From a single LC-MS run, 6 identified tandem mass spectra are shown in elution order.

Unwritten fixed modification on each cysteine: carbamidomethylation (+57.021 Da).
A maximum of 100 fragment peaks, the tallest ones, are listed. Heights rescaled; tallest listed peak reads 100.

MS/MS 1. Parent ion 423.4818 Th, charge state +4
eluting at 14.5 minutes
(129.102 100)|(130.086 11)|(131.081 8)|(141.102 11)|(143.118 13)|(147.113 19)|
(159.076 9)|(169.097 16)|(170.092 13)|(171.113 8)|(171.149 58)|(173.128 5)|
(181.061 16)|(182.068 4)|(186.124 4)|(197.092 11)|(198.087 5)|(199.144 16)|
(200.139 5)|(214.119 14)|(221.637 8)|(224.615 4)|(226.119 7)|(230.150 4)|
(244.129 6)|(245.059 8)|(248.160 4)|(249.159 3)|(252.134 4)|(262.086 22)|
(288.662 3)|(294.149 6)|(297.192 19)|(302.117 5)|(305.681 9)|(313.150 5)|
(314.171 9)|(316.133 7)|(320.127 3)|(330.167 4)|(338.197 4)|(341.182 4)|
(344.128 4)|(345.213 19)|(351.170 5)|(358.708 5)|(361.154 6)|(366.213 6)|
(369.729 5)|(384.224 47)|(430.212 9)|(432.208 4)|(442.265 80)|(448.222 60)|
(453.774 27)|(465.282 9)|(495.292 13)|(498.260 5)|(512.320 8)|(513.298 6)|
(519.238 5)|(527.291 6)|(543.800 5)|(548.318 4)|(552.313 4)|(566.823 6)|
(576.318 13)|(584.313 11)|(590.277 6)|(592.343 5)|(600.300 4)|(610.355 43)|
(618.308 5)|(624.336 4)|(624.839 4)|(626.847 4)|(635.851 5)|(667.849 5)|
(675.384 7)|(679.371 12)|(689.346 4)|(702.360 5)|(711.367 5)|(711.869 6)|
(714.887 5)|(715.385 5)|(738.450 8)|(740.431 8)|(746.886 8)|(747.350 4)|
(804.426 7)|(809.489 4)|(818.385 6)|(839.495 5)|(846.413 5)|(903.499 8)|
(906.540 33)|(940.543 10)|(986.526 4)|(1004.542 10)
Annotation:
147.113: y1+
294.149: y2+
351.170: y3+
448.222: y4+
224.615: y4++
576.318: y5+
288.662: y5++
675.384: y6+
338.197: y6++
804.426: y7+
903.499: y8+
1004.542: y9+
566.823: y10++
624.336: y11++
667.849: y12++
711.367: y13++
746.886: y14++
498.260: y14+++
199.144: b2+
129.102: y1-H2O+
130.086: y1-NH3+
230.150: y2-CH4SO+
384.224: y4-CH4SO+
430.212: y4-H2O+
512.320: y5-CH4SO+
740.431: y7-CH4SO+
839.495: y8-CH4SO+
940.543: y9-CH4SO+
986.526: y9-H2O+
635.851: y12-CH4SO++
679.371: y13-CH4SO++
702.360: y13-H2O++
714.887: y14-CH4SO++
171.149: a2+
302.117: int. PGM(ox)
330.167: int. TVE
432.208: int. SDKT
624.839: y11++ isotope
711.869: y13++ isotope
715.385: y14-CH4SO++ isotope
Ranking: {"VVASSDKTVEVKPGM(ox)K": 0.99}
Probable second peptide in the scan: VNM(ox)PAKPAPPTK, 3+, precursor 422.90. Ions: b2+ 214.119, y2+ 248.160, y3+ 345.213, b3+ 361.154, y4+ 442.265, y6+ 610.355, y7+ 738.450, y8+ 809.489, y9+ 906.540

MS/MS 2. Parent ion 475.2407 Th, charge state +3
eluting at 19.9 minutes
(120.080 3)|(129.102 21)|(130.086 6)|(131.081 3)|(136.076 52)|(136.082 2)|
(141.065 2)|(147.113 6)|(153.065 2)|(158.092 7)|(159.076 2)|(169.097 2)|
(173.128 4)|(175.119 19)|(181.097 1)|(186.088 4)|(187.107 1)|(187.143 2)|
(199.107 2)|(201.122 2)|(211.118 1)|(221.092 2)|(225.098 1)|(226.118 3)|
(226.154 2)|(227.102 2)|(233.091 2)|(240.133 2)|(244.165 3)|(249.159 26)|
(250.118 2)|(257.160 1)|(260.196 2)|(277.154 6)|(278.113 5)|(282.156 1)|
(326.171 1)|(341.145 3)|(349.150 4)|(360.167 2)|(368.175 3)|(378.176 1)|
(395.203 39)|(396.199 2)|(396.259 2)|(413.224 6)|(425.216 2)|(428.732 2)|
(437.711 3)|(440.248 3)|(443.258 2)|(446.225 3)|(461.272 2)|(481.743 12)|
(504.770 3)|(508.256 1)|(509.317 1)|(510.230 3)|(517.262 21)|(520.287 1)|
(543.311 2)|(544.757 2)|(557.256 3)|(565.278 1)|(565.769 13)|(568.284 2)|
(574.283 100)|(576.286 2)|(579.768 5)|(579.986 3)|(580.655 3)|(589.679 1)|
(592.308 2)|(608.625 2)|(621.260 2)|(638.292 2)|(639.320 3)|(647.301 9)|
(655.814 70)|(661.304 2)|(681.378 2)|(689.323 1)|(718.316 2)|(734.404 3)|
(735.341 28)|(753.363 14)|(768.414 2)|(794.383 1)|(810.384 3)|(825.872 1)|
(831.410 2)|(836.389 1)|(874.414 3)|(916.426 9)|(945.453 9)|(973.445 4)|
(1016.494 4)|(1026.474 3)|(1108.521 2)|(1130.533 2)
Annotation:
175.119: y1+
395.203: y3+
510.230: y4+
638.292: y5+
735.341: y6+
368.175: y6++
446.225: y7++
481.743: y8++
517.262: y9++
574.283: y10++
655.814: y11++
277.154: b2+
158.092: y1-NH3+
378.176: y3-NH3+
621.260: y5-NH3+
718.316: y6-NH3+
874.414: y7-NH3+
437.711: y7-NH3++
945.453: y8-NH3+
1016.494: y9-NH3+
508.256: y9-H2O++
1130.533: y10-NH3+
565.278: y10-H2O++
565.769: y10-NH3++
647.301: y11-NH3++
768.414: b7-H2O+
249.159: a2+
186.088: int. NA
221.092: int. GY
226.118: int. PQ
250.118: int. YN-CO
278.113: int. YN
341.145: int. PQD
349.150: int. YNA
413.224: int. NAAR
136.076: imm(Y)
Ranking: {"IYNAARPQDGYR": 0.99}

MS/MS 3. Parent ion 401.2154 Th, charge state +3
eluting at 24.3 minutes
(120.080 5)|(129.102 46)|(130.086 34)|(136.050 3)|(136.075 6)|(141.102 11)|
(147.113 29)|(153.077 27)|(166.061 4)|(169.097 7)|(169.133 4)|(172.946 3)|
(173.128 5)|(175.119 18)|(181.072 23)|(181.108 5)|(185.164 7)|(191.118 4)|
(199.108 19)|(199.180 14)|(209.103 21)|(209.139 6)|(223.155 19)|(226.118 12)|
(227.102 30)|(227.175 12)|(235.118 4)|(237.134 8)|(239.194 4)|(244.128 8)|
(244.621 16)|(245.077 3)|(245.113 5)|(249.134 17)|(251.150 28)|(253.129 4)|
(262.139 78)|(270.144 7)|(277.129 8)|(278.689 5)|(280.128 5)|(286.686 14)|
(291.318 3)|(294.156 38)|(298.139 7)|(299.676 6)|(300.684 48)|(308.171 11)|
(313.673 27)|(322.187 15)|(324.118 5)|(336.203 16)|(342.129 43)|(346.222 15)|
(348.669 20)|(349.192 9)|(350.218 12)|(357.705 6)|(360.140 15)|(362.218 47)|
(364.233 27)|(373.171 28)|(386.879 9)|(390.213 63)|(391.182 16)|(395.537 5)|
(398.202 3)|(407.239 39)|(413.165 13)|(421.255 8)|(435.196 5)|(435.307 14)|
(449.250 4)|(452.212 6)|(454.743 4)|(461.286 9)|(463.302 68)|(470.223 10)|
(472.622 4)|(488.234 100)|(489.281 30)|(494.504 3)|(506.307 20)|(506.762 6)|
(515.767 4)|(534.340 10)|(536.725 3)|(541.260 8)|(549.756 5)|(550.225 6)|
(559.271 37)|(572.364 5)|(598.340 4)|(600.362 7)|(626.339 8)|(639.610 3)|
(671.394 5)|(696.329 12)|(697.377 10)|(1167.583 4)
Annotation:
147.113: y1+
262.139: y2+
391.182: y3+
488.234: y4+
244.621: y4++
559.271: y5+
696.329: y6+
348.669: y6++
398.202: y7++
454.743: y8++
181.072: b1+
294.156: b2+
407.239: b3+
506.307: b4+
322.187: b5++
357.705: b6++
129.102: y1-H2O+
130.086: y1-NH3+
244.128: y2-H2O+
245.113: y2-NH3+
373.171: y3-H2O+
470.223: y4-H2O+
541.260: y5-H2O+
153.077: a1+
395.537: p-NH3+++
280.128: int. APE-H2O
298.139: int. APE
308.171: int. VHA
324.118: int. PED-H2O
342.129: int. PED
350.218: int. LVH
413.165: int. APED
421.255: int. LVHA
435.196: int. HAPE
463.302: int. LLVH
Ranking: {"(carb)-HLLVHAPEDK": 0.99}

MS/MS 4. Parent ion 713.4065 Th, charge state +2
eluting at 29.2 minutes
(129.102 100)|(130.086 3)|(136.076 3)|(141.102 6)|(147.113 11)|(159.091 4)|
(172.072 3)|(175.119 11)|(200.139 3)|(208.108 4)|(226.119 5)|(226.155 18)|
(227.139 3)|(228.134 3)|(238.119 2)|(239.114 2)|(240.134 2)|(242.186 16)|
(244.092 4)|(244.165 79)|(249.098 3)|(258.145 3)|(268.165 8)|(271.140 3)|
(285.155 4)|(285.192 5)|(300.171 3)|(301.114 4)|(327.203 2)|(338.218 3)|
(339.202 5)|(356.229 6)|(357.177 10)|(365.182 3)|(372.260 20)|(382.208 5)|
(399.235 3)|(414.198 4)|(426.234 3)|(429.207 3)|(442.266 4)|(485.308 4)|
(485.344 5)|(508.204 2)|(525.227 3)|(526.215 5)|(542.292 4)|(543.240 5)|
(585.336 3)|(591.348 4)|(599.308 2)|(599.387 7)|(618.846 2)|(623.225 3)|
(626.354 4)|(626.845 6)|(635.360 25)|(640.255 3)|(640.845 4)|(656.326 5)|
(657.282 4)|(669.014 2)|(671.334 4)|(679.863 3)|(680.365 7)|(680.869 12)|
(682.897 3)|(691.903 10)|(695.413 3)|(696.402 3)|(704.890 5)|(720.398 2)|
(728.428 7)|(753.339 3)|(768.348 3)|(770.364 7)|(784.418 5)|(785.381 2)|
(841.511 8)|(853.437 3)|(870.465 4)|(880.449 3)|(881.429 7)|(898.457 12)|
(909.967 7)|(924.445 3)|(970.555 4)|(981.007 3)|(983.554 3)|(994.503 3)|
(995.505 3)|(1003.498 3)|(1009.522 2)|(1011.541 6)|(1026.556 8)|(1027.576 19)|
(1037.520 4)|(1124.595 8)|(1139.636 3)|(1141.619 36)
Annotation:
147.113: y1+
244.165: y2+
372.260: y3+
485.344: y4+
599.387: y5+
728.428: y6+
841.511: y7+
970.555: y8+
1027.576: y9+
1141.619: y10+
635.360: y11++
285.192: b2+
399.235: b3+
130.086: y1-NH3+
226.155: y2-H2O+
227.139: y2-NH3+
1124.595: y10-NH3+
626.354: y11-H2O++
626.845: y11-NH3++
268.165: b2-NH3+
382.208: b3-NH3+
680.365: b6-H2O+
924.445: b8-NH3+
1037.520: b9-NH3+
129.102: a1+
704.890: p-NH3++
172.072: int. NG
200.139: int. NI-CO
228.134: int. NI
242.186: int. IK
244.092: int. EN
301.114: int. NGE
356.229: int. NIK
357.177: int. LEN
414.198: int. NGEL
429.207: int. KNGE
Ranking: {"(carb)-LKNGELENIKPK": 0.99}

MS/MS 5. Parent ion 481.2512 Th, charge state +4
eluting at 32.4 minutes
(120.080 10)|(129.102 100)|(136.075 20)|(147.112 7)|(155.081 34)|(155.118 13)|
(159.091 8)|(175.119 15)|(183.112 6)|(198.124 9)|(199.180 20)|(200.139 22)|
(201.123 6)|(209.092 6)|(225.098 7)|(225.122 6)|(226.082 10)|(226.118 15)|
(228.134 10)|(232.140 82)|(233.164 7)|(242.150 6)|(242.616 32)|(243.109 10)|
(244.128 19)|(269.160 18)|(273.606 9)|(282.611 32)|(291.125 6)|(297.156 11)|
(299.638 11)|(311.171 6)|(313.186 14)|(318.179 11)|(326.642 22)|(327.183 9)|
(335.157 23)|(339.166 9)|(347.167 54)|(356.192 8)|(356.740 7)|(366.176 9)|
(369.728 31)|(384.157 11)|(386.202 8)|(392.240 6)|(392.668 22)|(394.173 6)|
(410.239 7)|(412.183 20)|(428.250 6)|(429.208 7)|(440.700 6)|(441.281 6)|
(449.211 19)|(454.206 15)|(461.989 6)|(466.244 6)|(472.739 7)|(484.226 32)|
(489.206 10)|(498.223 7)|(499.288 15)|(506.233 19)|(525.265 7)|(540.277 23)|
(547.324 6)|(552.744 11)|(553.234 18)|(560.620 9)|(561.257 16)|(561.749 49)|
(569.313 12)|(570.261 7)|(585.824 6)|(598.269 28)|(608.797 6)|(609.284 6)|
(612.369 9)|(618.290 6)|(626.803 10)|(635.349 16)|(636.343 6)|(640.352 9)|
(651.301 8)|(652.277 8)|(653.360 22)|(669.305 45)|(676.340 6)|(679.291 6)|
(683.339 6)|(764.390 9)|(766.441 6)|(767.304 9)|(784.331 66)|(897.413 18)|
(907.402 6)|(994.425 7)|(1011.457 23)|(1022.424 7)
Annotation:
175.119: y1+
232.140: y2+
347.167: y3+
484.226: y4+
242.616: y4++
598.269: y5+
299.638: y5++
669.305: y6+
335.157: y6++
784.331: y7+
392.668: y7++
897.413: y8+
449.211: y8++
1011.457: y9+
506.233: y9++
570.261: y10++
626.803: y11++
683.339: y12++
560.620: y15+++
429.208: b4+
392.240: b7++
291.125: y5-NH3++
652.277: y6-NH3+
326.642: y6-NH3++
767.304: y7-NH3+
384.157: y7-NH3++
440.700: y8-NH3++
994.425: y9-NH3+
561.257: y10-H2O++
561.749: y10-NH3++
618.290: y11-NH3++
226.118: b2-NH3+
297.156: b3-NH3+
412.183: b4-NH3+
540.277: b5-NH3+
653.360: b6-NH3+
327.183: b6-NH3++
766.441: b7-NH3+
200.139: int. NL-CO
228.134: int. NL
242.150: int. IQ
243.109: int. QN
244.128: int. DK
356.192: int. IQN
386.202: int. AADK
428.250: int. ADKL
Ranking: {"(carb)-KAADKLIQNLDANHDGR": 0.99}

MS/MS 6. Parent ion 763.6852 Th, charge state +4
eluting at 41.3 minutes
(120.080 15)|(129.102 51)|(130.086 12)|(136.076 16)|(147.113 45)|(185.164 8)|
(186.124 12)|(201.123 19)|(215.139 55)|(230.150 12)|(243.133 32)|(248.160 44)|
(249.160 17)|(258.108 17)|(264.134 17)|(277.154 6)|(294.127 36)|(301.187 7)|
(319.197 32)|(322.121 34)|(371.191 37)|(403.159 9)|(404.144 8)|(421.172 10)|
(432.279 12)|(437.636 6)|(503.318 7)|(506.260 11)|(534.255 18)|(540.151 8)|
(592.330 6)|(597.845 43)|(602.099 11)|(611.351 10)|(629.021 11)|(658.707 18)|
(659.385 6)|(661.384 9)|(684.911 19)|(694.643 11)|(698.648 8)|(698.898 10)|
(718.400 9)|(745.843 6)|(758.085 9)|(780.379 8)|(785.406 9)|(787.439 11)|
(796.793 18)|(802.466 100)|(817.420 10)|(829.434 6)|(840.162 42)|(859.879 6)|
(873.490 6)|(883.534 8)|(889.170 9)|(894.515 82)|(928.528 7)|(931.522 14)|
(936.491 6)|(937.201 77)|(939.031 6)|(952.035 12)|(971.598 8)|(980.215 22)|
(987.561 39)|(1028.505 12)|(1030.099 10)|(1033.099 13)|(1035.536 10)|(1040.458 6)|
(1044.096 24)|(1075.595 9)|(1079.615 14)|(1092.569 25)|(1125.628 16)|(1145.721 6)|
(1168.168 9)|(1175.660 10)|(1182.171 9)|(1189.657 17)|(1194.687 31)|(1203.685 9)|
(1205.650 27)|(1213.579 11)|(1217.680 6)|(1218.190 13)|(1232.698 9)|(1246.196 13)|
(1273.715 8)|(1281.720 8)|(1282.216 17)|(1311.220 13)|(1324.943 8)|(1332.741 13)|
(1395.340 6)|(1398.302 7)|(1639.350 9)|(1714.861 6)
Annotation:
147.113: y1+
248.160: y2+
319.197: y3+
432.279: y4+
503.318: y5+
661.384: y7+
684.911: y13++
1033.099: y19++
802.466: y22+++
840.162: y23+++
894.515: y24+++
937.201: y25+++
980.215: y26+++
243.133: b2+
371.191: b3+
534.255: b4+
129.102: y1-H2O+
130.086: y1-NH3+
230.150: y2-H2O+
301.187: y3-H2O+
1194.687: y22-NH3++
215.139: a2+
506.260: a4+
201.123: int. LS
249.160: int. YI-CO
258.108: int. EQ
277.154: int. YI
403.159: int. EQY-H2O
421.172: int. EQY
136.076: imm(Y)
Ranking: {"LEQYIPSRPLKTQELREPVLSAAIATK": 0.99}

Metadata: Source species: Homo sapiens. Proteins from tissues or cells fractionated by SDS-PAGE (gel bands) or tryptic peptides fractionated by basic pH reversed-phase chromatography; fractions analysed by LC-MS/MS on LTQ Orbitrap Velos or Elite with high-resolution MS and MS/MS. Recorded for this sample: clinical group: histologically normal; time: fetal; material: testis; extract: basic reversed-phase peptide fractionation; method: basic reversed-phase fractionation, LTQ Orbitrap Elite; fraction: 22. The enzyme used for digestion was trypsin. MS/MS fragmentation: HCD.